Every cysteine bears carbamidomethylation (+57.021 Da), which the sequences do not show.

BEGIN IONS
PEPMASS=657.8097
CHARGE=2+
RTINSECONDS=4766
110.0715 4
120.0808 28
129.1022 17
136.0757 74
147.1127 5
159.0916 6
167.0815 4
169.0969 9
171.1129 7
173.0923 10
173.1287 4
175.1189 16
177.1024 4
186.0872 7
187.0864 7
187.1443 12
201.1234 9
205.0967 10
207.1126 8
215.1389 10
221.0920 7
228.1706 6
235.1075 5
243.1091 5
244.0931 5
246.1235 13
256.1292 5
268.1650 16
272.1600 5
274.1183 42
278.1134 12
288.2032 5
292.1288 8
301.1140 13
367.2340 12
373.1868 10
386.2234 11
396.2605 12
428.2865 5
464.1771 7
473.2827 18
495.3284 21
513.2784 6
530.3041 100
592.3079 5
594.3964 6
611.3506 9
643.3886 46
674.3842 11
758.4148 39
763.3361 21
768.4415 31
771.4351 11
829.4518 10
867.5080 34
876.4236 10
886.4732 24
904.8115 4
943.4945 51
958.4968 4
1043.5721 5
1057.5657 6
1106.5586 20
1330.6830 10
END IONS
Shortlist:
* FGSFISDNNWK (fairly high, 90%)
PTMs: none | Formula: C61H83N15O18 | Calculated mass: 1313.6041 Da | Precursor error: +0.6 ppm | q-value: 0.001 | Organism: Phaffia rhodozyma | Measured neutral mass: 1313.605 Da | Residues the ladder does not order: F1-G2, S6-W10
Peak labels:
mz,ion
147.1127,y1
763.3361,y6
876.4236,y7
205.0967,b2
292.1288,b3
129.1022,y1-H2O
187.0864,b2-H2O
274.1183,b3-H2O
177.1024,a2
120.0808,immonium F
159.0916,immonium W
Further peaks fit a co-eluting peptide: SWVKPAVVYGGADIGGQLR, charge 3, m/z 658.36; its peaks: y1 175.1189, y2 288.2032, b3 373.1868, y4 473.2827, y5 530.3041, y6 643.3886, y7 758.4148, b7 768.4415, y8 829.4518, b8 867.5080, y9 886.4732, y10 943.4945, y11 1106.5586, b13 1330.6830

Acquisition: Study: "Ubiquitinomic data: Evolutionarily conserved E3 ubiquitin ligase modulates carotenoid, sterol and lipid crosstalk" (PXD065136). The sample analysed here came from Phaffia rhodozyma. Sample details: strain: CBS 6938; material: cells; time: 12 h culture; extract: K-ε-GG ubiquitin remnant peptide enrichment. Enzyme: trypsin. The measurements used Q Exactive HF-X as the mass spectrometer and HCD for fragmentation.